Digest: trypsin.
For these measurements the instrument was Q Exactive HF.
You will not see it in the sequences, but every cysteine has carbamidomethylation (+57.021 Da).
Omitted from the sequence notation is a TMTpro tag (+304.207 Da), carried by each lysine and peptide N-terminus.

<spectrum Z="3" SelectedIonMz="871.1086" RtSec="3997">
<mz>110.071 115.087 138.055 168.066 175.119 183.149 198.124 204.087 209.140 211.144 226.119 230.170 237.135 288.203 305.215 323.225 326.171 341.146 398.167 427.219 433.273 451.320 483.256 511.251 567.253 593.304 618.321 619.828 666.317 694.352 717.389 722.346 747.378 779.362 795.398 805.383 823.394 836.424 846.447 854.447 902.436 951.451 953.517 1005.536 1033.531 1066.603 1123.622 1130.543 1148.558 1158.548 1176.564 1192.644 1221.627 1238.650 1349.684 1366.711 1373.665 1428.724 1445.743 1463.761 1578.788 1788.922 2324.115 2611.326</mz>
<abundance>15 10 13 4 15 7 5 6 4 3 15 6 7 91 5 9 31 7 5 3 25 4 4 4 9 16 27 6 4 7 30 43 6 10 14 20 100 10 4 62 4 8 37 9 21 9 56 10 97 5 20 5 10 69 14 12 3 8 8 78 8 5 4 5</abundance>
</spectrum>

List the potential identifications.
1. QCETPLDPQN[+0.9840]GIVHVNTDIR (0.99)

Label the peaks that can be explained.
175.12 [y1]; 288.20 [y2]; 618.32 [y5]; 717.39 [y6]; 854.45 [y7]; 953.52 [y8]; 1066.60 [y9]; 1123.62 [y10]; 1238.65 [y11]; 619.83 [y11^2+]; 1366.71 [y12]; 1463.76 [y13]; 1578.79 [y14]; 846.45 [y15^2+]; 1788.92 [y16]; 433.27 [b1]; 593.30 [b2]; 722.35 [b3]; 823.39 [b4]; 1033.53 [b6]; 1148.56 [b7]; 1373.67 [b9]; 2324.12 [b18]; 1221.63 [y11-NH3]; 1349.68 [y12-NH3]; 1445.74 [y13-H2O]; 805.38 [b4-H2O]; 902.44 [b5-H2O]; 1130.54 [b7-H2O]; 694.35 [a3]; 795.40 [a4]; 1005.54 [a6]; 2611.33 [p]; 183.15 [internal-PL-CO]; 198.12 [internal-PQ-CO]; 209.14 [internal-VH-CO]; 211.14 [internal-PL]; 226.12 [internal-PQ]; 237.14 [internal-VH]; 326.17 [internal-PLD]; 341.15 [internal-DPQ]; 398.17 [internal-PQN[+0.9840]G]; 427.22 [internal-TPLD]; 511.25 [internal-PQN[+0.9840]GI]; 110.07 [Imm-H]; 305.22 [intact tag]

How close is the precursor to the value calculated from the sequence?
The expected m/z is 871.1084, making the error +0.3 ppm.

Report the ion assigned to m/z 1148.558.
m/z 1148.558, ion b7, the first 7 residues (QCETPLD), charge 1+.

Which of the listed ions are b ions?
b1, b2, b3, b4, b6, b7, b9 and b18.

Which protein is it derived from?
Complement component receptor 1-like protein (Cr1l, Q63135), residues 98 to 117 (shared; other genes: 2).